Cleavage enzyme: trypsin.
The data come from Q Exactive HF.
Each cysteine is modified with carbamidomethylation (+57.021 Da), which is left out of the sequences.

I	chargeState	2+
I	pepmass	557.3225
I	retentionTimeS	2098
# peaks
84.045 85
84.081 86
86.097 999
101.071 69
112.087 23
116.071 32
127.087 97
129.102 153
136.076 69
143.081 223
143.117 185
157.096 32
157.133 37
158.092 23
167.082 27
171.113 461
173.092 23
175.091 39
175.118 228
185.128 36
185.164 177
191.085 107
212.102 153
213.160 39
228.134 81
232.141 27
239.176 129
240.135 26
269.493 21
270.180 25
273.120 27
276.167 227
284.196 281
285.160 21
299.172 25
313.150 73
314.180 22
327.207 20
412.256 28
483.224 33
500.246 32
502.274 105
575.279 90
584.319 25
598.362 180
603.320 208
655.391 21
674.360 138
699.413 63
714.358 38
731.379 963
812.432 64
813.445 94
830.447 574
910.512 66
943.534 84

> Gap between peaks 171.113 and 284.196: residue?
The gap is 113.083, which matches leucine or isoleucine (L/I), residue mass 113.084.

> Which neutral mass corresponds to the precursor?
Computed: 1112.630 Da. Method: (m/z − 1.00728) × 2.

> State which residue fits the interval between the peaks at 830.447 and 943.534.
The separation is 113.087, consistent with leucine or isoleucine (L/I) at residue mass 113.084.

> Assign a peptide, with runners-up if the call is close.
VAIVGATGNVGR, probability 99%

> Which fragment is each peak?
86.097 is imm L/I | 112.087 is imm R-NH3 | 129.102 is int VG-CO | 143.117 is a(2) | 157.096 is int VG | 157.133 is int AI-CO | 158.092 is y(1)-NH3 | 171.113 is b(2) | 173.092 is int AT | 175.118 is y(1) | 185.128 is int AI | 185.164 is int IV-CO | 213.160 is int IV | 228.134 is int VGA | 232.141 is y(2) | 270.180 is int IVG | 273.120 is int TGN | 284.196 is b(3) | 314.180 is y(3)-NH3 | 502.274 is y(5) | 603.320 is y(6) | 674.360 is y(7) | 714.358 is y(8)-NH3 | 731.379 is y(8) | 812.432 is y(9)-H2O | 830.447 is y(9) | 943.534 is y(10)

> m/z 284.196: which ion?
The peak at m/z 284.196 comes from b(3), that is, the first 3 residues (VAI), charge 1+.